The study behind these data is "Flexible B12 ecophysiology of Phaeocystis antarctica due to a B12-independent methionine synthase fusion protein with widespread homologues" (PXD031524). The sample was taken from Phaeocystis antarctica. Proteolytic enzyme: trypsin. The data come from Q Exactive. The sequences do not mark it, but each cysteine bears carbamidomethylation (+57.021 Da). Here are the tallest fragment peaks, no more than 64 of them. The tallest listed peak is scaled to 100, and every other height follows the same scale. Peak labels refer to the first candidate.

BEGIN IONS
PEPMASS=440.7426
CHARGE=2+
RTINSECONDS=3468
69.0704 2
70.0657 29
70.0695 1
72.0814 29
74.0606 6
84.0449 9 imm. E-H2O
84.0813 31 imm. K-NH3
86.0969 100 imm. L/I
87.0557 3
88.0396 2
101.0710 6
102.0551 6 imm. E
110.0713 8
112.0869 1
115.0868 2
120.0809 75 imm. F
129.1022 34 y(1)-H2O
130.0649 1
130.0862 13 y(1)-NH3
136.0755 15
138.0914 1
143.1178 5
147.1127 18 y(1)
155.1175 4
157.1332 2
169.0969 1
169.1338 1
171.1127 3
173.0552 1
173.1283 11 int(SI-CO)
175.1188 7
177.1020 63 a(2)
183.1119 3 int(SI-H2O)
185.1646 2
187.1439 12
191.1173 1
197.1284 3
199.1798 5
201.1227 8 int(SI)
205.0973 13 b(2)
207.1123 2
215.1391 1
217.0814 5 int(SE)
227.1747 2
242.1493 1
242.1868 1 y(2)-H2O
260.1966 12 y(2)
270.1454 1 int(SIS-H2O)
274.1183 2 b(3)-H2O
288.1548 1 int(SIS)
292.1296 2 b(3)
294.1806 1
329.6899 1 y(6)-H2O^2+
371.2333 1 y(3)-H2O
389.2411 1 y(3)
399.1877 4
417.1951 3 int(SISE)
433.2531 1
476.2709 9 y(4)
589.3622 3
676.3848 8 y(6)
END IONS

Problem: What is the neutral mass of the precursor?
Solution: 879.471 Da, calculated as (m/z − 1.00728) × 2.

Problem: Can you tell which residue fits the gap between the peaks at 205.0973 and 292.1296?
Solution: The interval measures 87.0323 and matches serine (S), residue mass 87.0320.

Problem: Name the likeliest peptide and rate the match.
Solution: GFSISELK, 99%

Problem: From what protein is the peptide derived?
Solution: 1-deoxy-D-xylulose-5-phosphate synthase (PANT1444_LOCUS1843, A0A7S0HD10), residues 65 to 72 (shared; other genes: 1).